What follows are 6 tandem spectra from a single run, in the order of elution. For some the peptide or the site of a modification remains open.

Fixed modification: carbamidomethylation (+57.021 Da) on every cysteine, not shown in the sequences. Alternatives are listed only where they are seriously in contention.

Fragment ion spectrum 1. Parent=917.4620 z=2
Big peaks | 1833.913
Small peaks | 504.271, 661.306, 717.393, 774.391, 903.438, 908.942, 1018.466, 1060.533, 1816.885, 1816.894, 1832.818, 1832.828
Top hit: [Gln->pyro-Glu]-QGINQHLEDVNVDNKK, probability 0.90
Calculated mass: 1832.9017 Da
Precursor error: +4.2 ppm
Annotated peaks: 717.393 (y6) | 1060.533 (y9) | 661.306 (b6) | 774.391 (b7) | 903.438 (b8) | 1018.466 (b9) | 908.942 (prec-17^2) | 1833.913 (prec)

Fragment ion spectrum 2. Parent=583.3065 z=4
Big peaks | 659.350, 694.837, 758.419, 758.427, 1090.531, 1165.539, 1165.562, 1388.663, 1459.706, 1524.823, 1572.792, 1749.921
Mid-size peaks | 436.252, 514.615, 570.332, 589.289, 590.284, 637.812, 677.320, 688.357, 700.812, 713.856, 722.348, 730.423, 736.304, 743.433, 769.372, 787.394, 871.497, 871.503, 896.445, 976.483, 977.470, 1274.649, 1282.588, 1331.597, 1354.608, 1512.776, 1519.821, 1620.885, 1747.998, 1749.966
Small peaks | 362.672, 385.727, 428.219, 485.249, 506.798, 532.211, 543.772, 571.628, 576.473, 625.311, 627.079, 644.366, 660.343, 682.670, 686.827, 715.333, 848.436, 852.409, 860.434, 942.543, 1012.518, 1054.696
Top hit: YRPEIVLANAIDDRHPDHAK, probability 0.90
Calculated mass: 2329.1927 Da
Precursor error: +1.8 ppm
Source protein: Bacillithiol biosynthesis deacetylase BshB1 (bshB1, A0A3M7L885)
Annotated peaks: 860.434 (y7) | 637.812 (y11^2) | 1388.663 (y12) | 694.837 (y12^2) | 1459.706 (y13) | 1572.792 (y14) | 659.350 (b5) | 758.419 (b6) | 871.503 (b7) | 436.252 (b7^2) | 942.543 (b8) | 730.423 (a6)

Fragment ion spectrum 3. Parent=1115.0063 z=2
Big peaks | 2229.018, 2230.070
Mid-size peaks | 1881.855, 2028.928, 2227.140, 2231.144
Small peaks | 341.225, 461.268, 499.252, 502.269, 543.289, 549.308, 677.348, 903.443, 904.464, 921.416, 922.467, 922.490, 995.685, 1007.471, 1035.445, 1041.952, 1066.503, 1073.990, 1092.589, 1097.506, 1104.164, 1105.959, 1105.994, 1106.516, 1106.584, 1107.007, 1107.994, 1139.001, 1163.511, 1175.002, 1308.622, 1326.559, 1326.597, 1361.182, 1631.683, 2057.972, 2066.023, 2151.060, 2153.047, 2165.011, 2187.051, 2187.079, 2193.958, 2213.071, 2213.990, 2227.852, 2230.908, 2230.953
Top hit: AEFPESM[Oxidation]LNQYPEESINSK, probability 0.90
Calculated mass: 2227.9943 Da
Precursor error: +1.7 ppm
Annotated peaks: 461.268 (y4) | 677.348 (y6) | 903.443 (y8) | 1066.503 (y9) | 1308.622 (y11) | 2028.928 (y17) | 921.416 (b8) | 1035.445 (b9) | 1163.511 (b10) | 1326.559 (b11) | 1881.855 (b16) | 1105.994 (prec-18^2) | 2229.018 (prec)

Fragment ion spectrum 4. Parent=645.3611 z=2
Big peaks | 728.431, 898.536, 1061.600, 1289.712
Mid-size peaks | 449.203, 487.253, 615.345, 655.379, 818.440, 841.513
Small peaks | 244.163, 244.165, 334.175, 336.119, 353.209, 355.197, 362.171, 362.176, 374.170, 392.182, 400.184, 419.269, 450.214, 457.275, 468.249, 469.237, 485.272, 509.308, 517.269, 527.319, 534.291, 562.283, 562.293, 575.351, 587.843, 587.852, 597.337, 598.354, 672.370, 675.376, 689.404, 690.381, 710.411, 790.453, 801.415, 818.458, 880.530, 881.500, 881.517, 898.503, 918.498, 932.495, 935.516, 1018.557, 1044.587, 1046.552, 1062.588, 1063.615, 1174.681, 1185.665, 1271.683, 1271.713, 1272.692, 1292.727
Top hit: LDYGIKEIPNK, probability 0.70 or none of these, probability 0.30
Annotated peaks: 728.431 (y6) | 841.513 (y7) | 898.536 (y8) | 1061.600 (y9) | 392.182 (b3) | 449.203 (b4) | 562.283 (b5) | 690.381 (b6) | 880.530 (y8-18) | 881.517 (y8-17) | 374.170 (b3-18) | 672.370 (b6-18) | 801.415 (b7-18) | 534.291 (a5) | 1289.712 (prec) | 334.175 (internal YGI) | 336.119 (internal DYG)

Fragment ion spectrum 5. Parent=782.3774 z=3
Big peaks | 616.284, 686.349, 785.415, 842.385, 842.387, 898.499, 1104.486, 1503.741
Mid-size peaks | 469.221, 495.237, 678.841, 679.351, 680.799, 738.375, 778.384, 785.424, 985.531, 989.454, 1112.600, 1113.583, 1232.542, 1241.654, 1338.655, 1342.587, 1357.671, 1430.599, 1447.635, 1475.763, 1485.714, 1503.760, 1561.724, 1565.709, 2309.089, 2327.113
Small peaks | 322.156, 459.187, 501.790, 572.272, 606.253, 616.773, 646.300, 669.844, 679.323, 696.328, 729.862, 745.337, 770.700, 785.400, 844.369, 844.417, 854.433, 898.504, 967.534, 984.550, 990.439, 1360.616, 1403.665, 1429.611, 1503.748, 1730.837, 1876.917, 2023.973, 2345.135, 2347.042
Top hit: GREITEVLSQQDFPEFFM[Oxidation]R, probability 0.99
Calculated mass: 2344.1158 Da
Precursor error: -2.3 ppm
Source protein: 2,3-bisphosphoglycerate-independent phosphoglycerate mutase (gpmI, A0A3M7TFB7)
Annotated peaks: 322.156 (y2) | 469.221 (y3) | 616.284 (y4) | 745.337 (y5) | 842.387 (y6) | 989.454 (y7) | 495.237 (y7^2) | 1104.486 (y8) | 1232.542 (y9) | 616.773 (y9^2) | 1360.616 (y10) | 680.799 (y10^2) | 1447.635 (y11) | 686.349 (b6) | 785.415 (b7) | 898.499 (b8) | 985.531 (b9) | 1113.583 (b10) | 1241.654 (b11) | 678.841 (b12^2) | 1503.741 (b13) | 1876.917 (b16) | 2023.973 (b17) | 778.384 (y6-64) | 1342.587 (y10-18) | 1429.611 (y11-18) | 1430.599 (y11-17) | 967.534 (b9-18) | 1338.655 (b12-18) | 669.844 (b12-18^2) | 1485.714 (b13-18) | 2345.135 (prec)

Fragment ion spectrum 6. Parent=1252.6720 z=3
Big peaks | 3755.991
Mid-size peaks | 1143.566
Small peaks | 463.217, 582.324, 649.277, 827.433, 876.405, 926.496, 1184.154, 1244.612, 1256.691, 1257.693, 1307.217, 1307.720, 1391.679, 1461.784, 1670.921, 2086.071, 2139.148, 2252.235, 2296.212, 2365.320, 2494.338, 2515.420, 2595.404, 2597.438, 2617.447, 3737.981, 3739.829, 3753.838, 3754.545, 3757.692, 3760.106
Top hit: IALSHPNVIGGVSQSPIPEEILLFTPGINLADSGDGK, probability 0.90
Calculated mass: 3754.9782 Da
Precursor error: +4.3 ppm
Source protein: Orotate phosphoribosyltransferase (pyrE, A0A3M7L7F2)
Annotated peaks: 463.217 (y5) | 649.277 (y7) | 876.405 (y9) | 1143.566 (y12) | 1244.612 (y13) | 1391.679 (y14) | 2086.071 (y20) | 2296.212 (y22) | 1670.921 (b17) | 2139.148 (b21) | 2252.235 (b22) | 2365.320 (b23) | 1256.691 (b24^2) | 1307.217 (b25^2) | 2595.404 (b25-18) | 3755.991 (prec) | 1307.720 (b25^2 iso1)

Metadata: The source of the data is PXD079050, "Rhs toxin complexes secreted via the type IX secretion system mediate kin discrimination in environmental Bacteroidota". The analysed material came from Chryseobacterium nematophagum. Conditions of this sample: material: culture supernatant (secreted proteins); time: overnight culture; extract: TCA precipitation. The peptides come from proteins digested with trypsin. Data acquired on timsTOF HT.